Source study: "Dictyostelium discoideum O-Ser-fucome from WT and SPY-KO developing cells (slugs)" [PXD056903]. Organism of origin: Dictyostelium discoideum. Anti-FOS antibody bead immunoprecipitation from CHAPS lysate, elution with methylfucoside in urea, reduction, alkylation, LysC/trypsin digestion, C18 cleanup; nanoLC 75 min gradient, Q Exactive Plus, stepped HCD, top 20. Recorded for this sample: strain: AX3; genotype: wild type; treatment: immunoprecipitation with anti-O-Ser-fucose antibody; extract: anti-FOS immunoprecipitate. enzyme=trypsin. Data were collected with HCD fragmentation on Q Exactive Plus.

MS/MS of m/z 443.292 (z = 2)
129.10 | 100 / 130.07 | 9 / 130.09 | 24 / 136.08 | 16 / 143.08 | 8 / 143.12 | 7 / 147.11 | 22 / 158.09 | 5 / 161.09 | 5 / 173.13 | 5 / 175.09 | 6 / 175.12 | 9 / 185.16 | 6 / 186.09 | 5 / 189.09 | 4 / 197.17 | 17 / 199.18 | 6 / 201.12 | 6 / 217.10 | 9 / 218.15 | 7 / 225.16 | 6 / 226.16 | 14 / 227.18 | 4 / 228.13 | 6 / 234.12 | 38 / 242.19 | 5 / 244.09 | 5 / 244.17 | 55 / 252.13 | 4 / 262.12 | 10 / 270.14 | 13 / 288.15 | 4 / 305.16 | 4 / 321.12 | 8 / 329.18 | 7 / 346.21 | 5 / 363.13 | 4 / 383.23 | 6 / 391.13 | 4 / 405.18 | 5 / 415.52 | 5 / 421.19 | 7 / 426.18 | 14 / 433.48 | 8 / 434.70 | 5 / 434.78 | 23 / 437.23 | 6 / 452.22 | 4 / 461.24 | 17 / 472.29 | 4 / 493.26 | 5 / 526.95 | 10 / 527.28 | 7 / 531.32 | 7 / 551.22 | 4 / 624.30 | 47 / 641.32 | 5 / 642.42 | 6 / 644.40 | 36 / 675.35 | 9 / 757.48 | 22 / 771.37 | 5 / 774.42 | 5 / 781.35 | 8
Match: KILSSLPK (confidence 85%) / KLLSSLPK (confidence 15%)
I/L variants: identical fragment masses.
Mods: none; Calculated mass: 884.5695 Da; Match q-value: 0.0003; Order not fixed by the main ion series: S4-L6
Explained peaks under the best match:
y1-H2O	129.10
y1-NH3	130.09
y1	147.11
b2-NH3	225.16
y2-H2O	226.16
b2	242.19
y2	244.17
LSS-H2O internal	270.14
LSS internal	288.15
parent-NH3(2+)	434.78
y5	531.32
b6	642.42
y6	644.40
y7	757.48
Likely co-fragmented peptide: NFYDQAK (2+, m/z 443.21): y2 218.15, b2 262.12, y3 346.21, y4 461.24, y5 624.30, y6 771.37